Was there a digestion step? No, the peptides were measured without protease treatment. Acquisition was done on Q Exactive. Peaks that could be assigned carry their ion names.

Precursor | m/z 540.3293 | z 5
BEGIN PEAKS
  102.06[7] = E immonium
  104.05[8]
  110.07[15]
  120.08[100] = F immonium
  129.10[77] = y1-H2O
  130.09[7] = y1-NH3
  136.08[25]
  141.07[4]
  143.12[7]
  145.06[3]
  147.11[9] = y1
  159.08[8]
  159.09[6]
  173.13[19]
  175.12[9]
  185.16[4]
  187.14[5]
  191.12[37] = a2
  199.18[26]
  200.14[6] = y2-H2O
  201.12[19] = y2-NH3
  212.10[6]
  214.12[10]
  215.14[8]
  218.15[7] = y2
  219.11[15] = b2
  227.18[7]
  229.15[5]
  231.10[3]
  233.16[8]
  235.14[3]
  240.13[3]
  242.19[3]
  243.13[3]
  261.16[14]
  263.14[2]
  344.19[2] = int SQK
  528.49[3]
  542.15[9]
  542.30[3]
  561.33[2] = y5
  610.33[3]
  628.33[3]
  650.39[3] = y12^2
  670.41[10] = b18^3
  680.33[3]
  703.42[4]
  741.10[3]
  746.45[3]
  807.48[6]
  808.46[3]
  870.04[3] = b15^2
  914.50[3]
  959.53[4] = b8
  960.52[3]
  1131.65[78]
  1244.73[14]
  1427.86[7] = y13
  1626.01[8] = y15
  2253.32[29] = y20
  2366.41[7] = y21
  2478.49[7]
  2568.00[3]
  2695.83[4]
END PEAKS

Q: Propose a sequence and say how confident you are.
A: AFLIEEQKIVVKVLKAQAQSQKAK
Confidence: firm, 99%

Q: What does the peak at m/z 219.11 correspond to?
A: The identity of the m/z 219.11 peak is b2: the first 2 residues (AF), charge 1+.

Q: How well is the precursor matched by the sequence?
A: Theoretical m/z 540.3263; mass error +5.5 ppm.

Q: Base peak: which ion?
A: The peak at m/z 120.08 comes from F immonium, that is, the immonium ion of phenylalanine.